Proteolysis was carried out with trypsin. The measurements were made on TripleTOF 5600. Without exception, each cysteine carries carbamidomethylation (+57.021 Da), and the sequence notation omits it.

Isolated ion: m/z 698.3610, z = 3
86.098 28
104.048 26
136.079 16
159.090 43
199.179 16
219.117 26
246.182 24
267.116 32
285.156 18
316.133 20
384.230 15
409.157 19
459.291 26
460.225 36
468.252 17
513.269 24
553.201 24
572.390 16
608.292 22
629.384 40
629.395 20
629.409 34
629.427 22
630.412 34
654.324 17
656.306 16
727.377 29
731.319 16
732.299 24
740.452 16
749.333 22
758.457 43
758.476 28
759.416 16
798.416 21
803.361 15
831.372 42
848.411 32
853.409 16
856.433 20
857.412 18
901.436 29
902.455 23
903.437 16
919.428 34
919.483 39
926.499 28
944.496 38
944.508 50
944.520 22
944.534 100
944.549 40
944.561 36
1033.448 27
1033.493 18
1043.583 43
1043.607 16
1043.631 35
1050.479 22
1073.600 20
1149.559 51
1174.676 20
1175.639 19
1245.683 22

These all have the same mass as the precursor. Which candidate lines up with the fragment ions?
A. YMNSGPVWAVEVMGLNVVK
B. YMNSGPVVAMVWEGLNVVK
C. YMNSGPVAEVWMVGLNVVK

YMNSGPVVAMVWEGLNVVK, option B.

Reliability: very high, 99%
What each peak is: 86.10 -> imm. L/I; 159.09 -> imm. W; 246.18 -> y2; 267.12 -> a2; 285.16 -> int GLN; 409.16 -> b3; 459.29 -> y4; 553.20 -> b5; 629.40 -> y6; 731.32 -> b7-H2O; 732.30 -> b7-NH3; 749.33 -> b7; 831.37 -> b8-NH3; 848.41 -> b8; 901.44 -> b9-H2O; 919.43 -> b9; 926.50 -> y8-H2O; 944.52 -> y8; 1033.45 -> b10-NH3; 1043.58 -> y9; 1050.48 -> b10; 1149.56 -> b11; 1245.68 -> y11